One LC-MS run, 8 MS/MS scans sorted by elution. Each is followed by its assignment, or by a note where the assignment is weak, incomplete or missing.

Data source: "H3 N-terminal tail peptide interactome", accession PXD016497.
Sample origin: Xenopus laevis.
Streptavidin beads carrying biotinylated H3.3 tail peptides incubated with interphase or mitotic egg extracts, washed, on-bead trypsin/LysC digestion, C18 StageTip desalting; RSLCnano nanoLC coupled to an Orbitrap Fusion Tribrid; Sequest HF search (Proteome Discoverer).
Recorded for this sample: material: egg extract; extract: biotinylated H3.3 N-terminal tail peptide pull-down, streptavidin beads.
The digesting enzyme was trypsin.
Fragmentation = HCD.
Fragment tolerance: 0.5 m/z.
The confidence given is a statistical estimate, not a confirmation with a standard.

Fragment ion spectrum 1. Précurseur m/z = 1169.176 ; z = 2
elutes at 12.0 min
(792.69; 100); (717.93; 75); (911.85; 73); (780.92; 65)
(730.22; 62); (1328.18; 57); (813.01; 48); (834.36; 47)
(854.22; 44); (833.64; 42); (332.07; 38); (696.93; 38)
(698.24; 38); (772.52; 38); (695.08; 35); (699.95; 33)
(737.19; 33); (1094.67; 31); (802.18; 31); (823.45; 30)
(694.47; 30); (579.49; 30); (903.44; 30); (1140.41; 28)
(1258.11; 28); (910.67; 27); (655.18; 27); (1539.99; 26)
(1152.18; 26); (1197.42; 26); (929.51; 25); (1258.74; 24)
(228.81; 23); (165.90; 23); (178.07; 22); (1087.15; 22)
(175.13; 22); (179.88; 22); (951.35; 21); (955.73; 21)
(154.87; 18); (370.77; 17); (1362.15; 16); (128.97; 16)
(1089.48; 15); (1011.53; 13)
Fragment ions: -
Candidates: none found

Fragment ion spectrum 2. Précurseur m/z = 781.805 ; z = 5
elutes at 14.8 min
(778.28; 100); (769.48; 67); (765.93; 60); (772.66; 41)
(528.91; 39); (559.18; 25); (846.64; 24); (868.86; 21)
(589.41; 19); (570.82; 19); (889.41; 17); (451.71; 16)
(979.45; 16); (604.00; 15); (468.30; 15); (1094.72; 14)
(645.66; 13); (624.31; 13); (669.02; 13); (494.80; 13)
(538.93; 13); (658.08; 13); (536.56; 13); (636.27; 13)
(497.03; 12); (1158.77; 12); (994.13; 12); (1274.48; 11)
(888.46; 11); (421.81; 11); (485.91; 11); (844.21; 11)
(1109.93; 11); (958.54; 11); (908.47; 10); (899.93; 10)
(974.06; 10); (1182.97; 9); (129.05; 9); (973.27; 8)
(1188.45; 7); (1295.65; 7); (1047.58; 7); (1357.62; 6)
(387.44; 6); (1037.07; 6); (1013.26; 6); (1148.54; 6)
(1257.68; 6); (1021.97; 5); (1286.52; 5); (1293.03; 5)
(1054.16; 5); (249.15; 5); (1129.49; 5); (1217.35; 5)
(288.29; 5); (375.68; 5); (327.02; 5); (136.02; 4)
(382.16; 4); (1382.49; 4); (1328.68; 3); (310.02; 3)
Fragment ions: -
Candidates: unknown

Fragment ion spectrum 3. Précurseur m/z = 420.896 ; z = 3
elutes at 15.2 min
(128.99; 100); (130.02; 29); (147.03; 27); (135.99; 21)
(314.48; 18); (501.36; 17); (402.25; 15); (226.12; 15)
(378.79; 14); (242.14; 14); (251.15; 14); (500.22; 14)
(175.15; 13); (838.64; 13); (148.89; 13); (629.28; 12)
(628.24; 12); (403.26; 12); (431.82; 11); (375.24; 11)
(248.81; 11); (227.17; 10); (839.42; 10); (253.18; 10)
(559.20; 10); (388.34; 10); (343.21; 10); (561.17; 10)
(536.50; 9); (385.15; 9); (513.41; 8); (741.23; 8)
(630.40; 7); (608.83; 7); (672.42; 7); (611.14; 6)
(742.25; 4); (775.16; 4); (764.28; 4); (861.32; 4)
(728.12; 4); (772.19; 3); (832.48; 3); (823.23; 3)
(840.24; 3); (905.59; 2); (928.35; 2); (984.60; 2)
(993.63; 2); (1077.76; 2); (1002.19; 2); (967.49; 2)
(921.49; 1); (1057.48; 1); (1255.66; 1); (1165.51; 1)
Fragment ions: -
Candidates: no reliable match

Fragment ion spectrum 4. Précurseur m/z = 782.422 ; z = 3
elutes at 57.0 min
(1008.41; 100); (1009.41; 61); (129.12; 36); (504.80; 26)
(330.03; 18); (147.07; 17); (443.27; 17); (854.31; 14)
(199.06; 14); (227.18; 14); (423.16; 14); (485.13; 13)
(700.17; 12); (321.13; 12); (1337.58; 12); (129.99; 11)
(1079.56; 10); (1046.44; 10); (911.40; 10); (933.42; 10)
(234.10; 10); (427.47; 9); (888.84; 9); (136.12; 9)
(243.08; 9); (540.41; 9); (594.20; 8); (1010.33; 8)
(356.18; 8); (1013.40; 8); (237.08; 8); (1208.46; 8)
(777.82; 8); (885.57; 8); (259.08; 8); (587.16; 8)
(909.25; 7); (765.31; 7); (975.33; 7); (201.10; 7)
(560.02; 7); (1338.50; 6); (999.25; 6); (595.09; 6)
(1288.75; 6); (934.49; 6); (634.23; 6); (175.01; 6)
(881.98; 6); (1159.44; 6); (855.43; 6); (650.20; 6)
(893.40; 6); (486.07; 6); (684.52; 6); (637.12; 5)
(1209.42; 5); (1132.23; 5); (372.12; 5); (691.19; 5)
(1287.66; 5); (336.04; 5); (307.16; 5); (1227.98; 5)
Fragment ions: -
Candidates: no reliable match

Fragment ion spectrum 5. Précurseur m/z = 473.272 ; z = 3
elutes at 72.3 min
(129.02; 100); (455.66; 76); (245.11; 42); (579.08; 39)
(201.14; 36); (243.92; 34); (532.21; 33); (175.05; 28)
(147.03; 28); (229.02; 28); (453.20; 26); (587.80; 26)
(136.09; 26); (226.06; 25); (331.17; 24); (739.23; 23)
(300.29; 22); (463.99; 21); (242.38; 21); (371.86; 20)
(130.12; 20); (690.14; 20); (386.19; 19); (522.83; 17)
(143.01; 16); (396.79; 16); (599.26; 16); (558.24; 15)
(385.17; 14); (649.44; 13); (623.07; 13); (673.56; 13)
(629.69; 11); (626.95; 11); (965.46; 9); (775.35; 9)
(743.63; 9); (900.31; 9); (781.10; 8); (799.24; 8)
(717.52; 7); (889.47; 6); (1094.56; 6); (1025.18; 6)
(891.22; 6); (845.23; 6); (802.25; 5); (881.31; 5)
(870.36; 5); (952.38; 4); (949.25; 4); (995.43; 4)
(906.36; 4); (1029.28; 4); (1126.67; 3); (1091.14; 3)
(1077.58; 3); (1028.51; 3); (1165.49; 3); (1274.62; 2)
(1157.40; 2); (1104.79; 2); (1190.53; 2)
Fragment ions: y1-H2O (129.02) | y1 (147.03) | y2-H2O or b6^3+ (226.06) | y2 (243.92) | y5^2+ (300.29) | b3 (331.17) | b11^2+ (587.80) | y5 (599.26) | b8-NH3 (802.25) | b10-H2O (1028.51) | b11-NH3 (1157.40)
Candidates:
  KMAKCLSGLNKPK [35%]

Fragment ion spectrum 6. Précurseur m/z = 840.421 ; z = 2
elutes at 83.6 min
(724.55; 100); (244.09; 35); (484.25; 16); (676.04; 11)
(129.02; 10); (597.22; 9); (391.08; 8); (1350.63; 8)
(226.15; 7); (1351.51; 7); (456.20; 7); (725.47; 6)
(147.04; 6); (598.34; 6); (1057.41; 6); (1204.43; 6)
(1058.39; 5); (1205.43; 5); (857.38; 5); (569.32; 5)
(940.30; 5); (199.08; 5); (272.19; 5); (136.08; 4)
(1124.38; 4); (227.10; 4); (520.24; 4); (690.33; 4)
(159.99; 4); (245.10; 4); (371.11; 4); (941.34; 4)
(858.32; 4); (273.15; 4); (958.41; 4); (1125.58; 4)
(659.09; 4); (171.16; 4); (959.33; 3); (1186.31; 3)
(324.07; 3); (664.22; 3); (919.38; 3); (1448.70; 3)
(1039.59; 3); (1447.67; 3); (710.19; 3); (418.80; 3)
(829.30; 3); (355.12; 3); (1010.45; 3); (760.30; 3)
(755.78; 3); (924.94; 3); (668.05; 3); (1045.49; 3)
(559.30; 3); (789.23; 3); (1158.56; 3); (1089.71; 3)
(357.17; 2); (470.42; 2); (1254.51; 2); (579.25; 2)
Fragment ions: y1-H2O (129.02) | imm(Y) (136.08) | y1 (147.04) | y2-H2O (226.15) | y2 (244.09) | y3 (391.08) | y12^2+ (676.04) | y6 (690.33) | y13^2+ (724.55) | y12 (1350.63) | y12 isotope (1351.51) | y13 (1447.67) | y13 isotope (1448.70)
Candidates:
  MTPPEGYDVVTVFPK [98%]
Modifications: none | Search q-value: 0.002

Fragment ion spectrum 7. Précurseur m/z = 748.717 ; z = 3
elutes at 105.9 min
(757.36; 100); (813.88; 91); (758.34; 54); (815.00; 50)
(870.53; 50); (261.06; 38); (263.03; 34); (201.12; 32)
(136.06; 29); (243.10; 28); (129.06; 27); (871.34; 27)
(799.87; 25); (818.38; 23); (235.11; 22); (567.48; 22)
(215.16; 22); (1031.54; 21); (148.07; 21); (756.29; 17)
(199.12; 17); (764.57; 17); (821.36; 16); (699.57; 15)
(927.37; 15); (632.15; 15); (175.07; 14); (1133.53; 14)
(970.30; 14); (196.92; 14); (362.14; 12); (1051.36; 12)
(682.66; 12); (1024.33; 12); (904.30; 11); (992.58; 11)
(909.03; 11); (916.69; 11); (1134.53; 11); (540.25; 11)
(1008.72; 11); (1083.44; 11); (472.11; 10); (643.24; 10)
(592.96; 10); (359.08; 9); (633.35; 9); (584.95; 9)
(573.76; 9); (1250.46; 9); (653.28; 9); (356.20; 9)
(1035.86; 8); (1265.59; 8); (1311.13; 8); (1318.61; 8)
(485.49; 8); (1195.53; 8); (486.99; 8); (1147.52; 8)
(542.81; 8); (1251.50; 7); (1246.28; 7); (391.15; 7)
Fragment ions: -
Candidates: unknown

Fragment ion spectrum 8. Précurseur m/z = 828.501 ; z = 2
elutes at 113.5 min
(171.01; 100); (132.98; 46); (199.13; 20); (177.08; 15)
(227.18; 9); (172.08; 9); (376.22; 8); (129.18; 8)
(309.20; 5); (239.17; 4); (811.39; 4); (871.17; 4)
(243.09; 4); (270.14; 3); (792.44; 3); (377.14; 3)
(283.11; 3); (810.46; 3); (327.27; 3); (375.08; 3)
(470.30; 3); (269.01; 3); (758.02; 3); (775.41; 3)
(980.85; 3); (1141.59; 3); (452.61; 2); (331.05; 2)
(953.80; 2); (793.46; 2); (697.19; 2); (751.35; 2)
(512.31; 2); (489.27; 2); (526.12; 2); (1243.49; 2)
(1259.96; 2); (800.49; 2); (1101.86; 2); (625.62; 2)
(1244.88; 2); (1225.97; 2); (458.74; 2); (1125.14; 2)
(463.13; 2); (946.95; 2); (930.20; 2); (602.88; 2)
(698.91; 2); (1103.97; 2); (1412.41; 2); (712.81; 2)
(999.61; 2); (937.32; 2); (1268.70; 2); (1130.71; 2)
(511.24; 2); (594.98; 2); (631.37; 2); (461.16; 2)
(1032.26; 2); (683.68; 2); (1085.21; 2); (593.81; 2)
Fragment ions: -
Candidates: no peptide assigned